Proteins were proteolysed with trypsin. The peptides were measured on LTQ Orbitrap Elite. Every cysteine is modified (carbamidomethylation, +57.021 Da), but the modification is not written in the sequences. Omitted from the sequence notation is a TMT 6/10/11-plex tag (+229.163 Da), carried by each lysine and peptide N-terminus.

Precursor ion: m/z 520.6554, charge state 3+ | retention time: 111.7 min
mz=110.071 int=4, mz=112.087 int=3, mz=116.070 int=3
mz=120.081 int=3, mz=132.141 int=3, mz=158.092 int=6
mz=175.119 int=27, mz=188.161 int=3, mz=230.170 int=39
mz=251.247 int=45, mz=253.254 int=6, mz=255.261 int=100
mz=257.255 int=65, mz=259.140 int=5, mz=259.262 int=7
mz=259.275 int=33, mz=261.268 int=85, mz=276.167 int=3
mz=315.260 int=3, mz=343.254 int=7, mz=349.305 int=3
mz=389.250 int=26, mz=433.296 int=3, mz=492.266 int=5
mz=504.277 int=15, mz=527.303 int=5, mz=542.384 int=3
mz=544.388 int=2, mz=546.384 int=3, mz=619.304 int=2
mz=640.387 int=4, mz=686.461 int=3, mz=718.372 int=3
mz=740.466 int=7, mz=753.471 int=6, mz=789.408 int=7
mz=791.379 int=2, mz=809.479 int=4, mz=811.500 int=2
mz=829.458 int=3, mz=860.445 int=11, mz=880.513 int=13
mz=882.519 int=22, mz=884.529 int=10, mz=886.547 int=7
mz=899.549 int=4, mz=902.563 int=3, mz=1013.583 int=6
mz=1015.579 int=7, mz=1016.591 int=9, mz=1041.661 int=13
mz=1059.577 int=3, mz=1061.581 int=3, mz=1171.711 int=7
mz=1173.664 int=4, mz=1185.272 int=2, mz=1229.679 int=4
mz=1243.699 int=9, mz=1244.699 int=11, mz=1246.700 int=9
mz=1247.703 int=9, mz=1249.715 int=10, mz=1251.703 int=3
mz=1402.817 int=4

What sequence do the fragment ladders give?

The 3+ precursor at m/z 520.6554 corresponds to a neutral mass of 1558.944 Da.

y series, read from the C-terminus, beginning at water plus a proton (19.018):
y1 175.119: +156.101 = R
y2 276.167: +101.048 = T
y3 389.250: +113.083 = L/I
y4 504.277: +115.027 = D
y5 619.304: +115.027 = D
y6 718.372: +99.068 = V
y7 789.408: +71.036 = A
y8 860.445: +71.037 = A
Gap between the last y ion and the whole peptide (MH+): 699.51 = tentatively K(+229.16) + L/I, after taking off the terminal +229.16, order unknown

b series | from N-terminus | start H+ (1.007):
b1 343.254: +342.247 = L/I with the terminal +229.16
b? 1171.711: +828.457 = an unread stretch
Delta mass, final b ion to full peptide (MH+ minus water): 370.23 = an unread stretch

Across the two ladders, b 343.254 to the complement of y 860.445: 357.26 = K(+229.16)

Peptide: LKAAVDDLTR | calculated mass: 1558.945 Da. Caveat: nothing in these steps tells L from I.

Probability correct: 99%
What each peak is: 112.09 -> immonium R-NH3, 158.09 -> y1-NH3, 175.12 -> y1, 230.17 -> intact tag, 259.14 -> y2-NH3, 276.17 -> y2, 315.26 -> a1, 343.25 -> b1, 389.25 -> y3, 504.28 -> y4, 619.30 -> y5, 718.37 -> y6, 789.41 -> y7, 860.45 -> y8, 1171.71 -> b7